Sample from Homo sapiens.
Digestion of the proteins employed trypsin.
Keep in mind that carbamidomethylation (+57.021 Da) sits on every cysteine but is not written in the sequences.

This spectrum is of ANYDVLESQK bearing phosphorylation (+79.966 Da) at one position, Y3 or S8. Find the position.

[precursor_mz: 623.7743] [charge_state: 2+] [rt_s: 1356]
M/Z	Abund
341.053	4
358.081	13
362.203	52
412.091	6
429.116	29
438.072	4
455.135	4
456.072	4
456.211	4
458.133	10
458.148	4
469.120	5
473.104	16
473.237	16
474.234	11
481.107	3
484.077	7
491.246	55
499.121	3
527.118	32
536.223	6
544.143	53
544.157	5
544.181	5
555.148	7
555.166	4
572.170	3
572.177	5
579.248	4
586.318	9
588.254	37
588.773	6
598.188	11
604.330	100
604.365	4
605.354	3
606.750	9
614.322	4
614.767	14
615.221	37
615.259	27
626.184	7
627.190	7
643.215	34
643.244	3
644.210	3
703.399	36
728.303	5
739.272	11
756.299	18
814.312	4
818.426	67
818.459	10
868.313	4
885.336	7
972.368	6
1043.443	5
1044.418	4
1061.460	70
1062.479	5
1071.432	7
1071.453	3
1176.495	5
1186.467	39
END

The modification must be on Y3, not on S8, to fit y4 at 491.246, y5 at 604.330 and y7 at 818.426. It is on Y3, making the peptide ANY[Phospho]DVLESQK.

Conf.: near certain, 99%
Fragment ions:
* 604.330 = y5
* 1061.460 = y8
* 818.426 = y7
* 491.246 = y4
* 544.143 = b4
* 362.203 = y3
* 615.221 = a5
* 588.254 = y9^2+
* 703.399 = y6
* 643.215 = b5
* 527.118 = b4-17
* 429.116 = b3
* 615.259 = precursor-17^2+
* 756.299 = b6
* 473.104 = int NY[Phospho]D
* 473.237 = y4-18
* 614.767 = precursor-18^2+
* 358.081 = int NY[Phospho]
* 739.272 = b6-17
* 458.133 = int Y[Phospho]DV
* 586.318 = y5-18
* 885.336 = b7
* 626.184 = b5-17
* 972.368 = b8
* 412.091 = b3-17
* 728.303 = a6
* 1043.443 = y8-18
* 572.177 = int NY[Phospho]DV
* 1044.418 = y8-17
* 579.248 = y9-18^2+
* 868.313 = b7-17